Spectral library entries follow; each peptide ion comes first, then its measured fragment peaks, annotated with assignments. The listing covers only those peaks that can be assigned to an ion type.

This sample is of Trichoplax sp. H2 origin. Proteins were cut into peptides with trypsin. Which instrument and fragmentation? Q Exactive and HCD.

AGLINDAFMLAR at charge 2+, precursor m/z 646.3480
(120.081, 38)[immonium F] (158.092, 8)[y1-NH3] (175.119, 31)[y1] (228.133, 9)[internal IN] (242.150, 87)[b3] (359.243, 15)[y3] (490.279, 16)[y4] (708.383, 33)[y6]
(823.417, 31)[y7] (937.454, 100)[y8] (1050.538, 10)[y9]
Match confidence: 0.99

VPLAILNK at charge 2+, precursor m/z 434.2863
(70.066, 51)[immonium P] (72.081, 83)[immonium V] (84.081, 9)[immonium K-NH3] (86.097, 100)[immonium L/I] (87.056, 3)[immonium N] (129.102, 20)[y1-H2O] (130.086, 3)[y1-NH3] (147.112, 11)[y1]
(169.133, 10)[a2] (183.149, 19)[internal PL-CO] (197.128, 10)[b2] (211.144, 13)[internal PL] (261.156, 4)[y2] (282.181, 3)[internal PLA] (374.240, 3)[y3] (384.752, 39)[y7++]
(395.263, 4)[internal PLAI] (558.360, 11)[y5] (671.443, 5)[y6]
Match confidence: 0.99

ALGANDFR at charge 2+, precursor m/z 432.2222
(86.097, 100)[immonium L/I] (87.056, 2)[immonium N] (88.040, 2)[immonium D] (112.087, 1)[immonium R-NH3] (120.081, 8)[immonium F] (143.118, 10)[internal LG-CO] (157.133, 60)[a2] (171.112, 2)[internal LG]
(175.119, 6)[y1] (185.128, 10)[b2] (230.076, 1)[internal ND] (242.149, 2)[b3] (322.187, 19)[y2] (551.254, 1)[y4] (679.314, 11)[y6]
Match confidence: 0.95